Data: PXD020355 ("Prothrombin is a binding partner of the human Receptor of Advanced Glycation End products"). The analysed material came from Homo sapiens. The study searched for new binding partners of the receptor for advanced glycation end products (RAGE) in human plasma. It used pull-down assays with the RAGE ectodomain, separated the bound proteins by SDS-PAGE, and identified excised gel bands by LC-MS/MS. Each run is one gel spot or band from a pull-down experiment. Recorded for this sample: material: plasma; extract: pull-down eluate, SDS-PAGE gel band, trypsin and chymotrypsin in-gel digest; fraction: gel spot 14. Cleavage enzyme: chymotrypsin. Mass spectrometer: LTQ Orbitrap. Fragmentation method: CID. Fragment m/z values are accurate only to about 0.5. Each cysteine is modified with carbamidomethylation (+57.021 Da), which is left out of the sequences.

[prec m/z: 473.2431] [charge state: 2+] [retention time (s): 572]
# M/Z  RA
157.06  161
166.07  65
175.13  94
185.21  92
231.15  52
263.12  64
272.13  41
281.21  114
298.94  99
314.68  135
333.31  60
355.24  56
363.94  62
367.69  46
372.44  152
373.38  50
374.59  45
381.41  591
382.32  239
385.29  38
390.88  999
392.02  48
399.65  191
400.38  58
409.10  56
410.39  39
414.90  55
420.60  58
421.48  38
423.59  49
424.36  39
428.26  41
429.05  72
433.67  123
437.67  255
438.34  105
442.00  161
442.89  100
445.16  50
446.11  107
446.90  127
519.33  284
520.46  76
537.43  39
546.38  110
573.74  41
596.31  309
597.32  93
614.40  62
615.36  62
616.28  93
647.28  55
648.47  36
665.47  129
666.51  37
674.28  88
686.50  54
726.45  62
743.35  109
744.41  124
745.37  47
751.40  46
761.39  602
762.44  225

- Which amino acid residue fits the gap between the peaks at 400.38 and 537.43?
  The gap equals 137.05 and corresponds to histidine (H), which has a residue mass of 137.06.

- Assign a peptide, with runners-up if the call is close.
  ALSKHQDF (prob. 0.99)

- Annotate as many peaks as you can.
  157.06 is a2 | 166.07 is y1 | 185.21 is b2 | 263.12 is y2-H2O | 272.13 is b3 | 281.21 is y2 | 381.41 is y6²⁺ | 390.88 is b7²⁺ | 400.38 is b4 | 409.10 is y3 | 519.33 is b5-H2O | 537.43 is b5 | 546.38 is y4 | 665.47 is b6 | 666.51 is b6 13C | 674.28 is y5 | 743.35 is y6-H2O | 744.41 is y6-NH3 | 745.37 is y6-NH3 13C | 761.39 is y6

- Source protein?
  Prothrombin (F2, P00734), residues 244 to 251.

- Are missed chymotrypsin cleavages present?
  1: after L2.

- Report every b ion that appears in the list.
  b2, b3, b4, b5, b6 and b7.